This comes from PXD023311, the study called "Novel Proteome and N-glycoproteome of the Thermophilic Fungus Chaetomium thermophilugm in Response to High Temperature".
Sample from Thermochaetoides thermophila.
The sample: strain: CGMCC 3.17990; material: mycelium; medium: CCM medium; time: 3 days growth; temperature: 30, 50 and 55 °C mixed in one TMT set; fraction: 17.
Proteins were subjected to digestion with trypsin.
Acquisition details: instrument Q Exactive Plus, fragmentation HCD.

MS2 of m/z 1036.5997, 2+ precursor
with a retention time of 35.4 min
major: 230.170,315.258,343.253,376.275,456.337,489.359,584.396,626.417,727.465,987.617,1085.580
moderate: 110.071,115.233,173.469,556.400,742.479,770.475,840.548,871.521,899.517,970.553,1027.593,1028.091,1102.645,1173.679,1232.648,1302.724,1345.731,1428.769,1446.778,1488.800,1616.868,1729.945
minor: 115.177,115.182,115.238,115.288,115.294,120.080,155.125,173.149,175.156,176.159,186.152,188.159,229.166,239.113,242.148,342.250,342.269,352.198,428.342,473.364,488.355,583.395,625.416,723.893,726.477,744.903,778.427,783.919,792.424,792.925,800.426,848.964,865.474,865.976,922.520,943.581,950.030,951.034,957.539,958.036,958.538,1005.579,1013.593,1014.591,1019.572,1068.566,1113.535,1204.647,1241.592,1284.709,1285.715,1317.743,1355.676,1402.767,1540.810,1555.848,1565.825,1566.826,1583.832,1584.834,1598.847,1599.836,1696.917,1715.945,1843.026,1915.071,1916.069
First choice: [TMT6plex]-ILQWEADFLTHLK[TMT6plex] - 99%
Modified residues: a TMT 6/10/11-plex tag on the N-terminus and a TMT 6/10/11-plex tag on K13
Elemental formula: C93[13C]8H156N20[15N]2O24
Monoisotopic mass: 2071.1872 Da
Cleavages seen: 12 of 12
Protein: ATP synthase subunit alpha (CTHT_0073120, G0SHR7)
Residues: 502-514
Neutral mass: 2071.185 Da
Order not fixed by the main ion series: none
Peak annotations: 110.071 -> imm(H); 120.080 -> imm(F); 230.170 -> cleaved tag; 239.113 -> int TH; 242.148 -> int LQ; 315.258 -> a1; 343.253 -> b1; 352.198 -> int LTH; 376.275 -> y1; 428.342 -> a2; 456.337 -> b2; 489.359 -> y2; 556.400 -> a3; 584.396 -> b3; 626.417 -> y3; 727.465 -> y4; 742.479 -> a4; 744.903 -> y10^2; 770.475 -> b4; 792.424 -> b11^2; 792.925 -> b11^2 13C; 800.426 -> y11-NH3^2; 840.548 -> y5; 848.964 -> b12^2; 865.474 -> y12^2; 865.976 -> y12^2 13C; 871.521 -> a5; 899.517 -> b5; 970.553 -> b6; 987.617 -> y6; 1027.593 -> p-H2O^2; 1028.091 -> p-NH3^2; 1085.580 -> b7; 1102.645 -> y7; 1173.679 -> y8; 1204.647 -> a8; 1232.648 -> b8; 1284.709 -> y9-H2O; 1285.715 -> y9-H2O 13C; 1302.724 -> y9; 1317.743 -> a9; 1345.731 -> b9; 1428.769 -> b10-H2O; 1446.778 -> b10; 1488.800 -> y10; 1555.848 -> a11; 1565.825 -> b11-H2O; 1566.826 -> b11-H2O 13C; 1583.832 -> b11; 1584.834 -> b11 13C; 1598.847 -> y11-H2O; 1599.836 -> y11-NH3; 1616.868 -> y11; 1696.917 -> b12; 1729.945 -> y12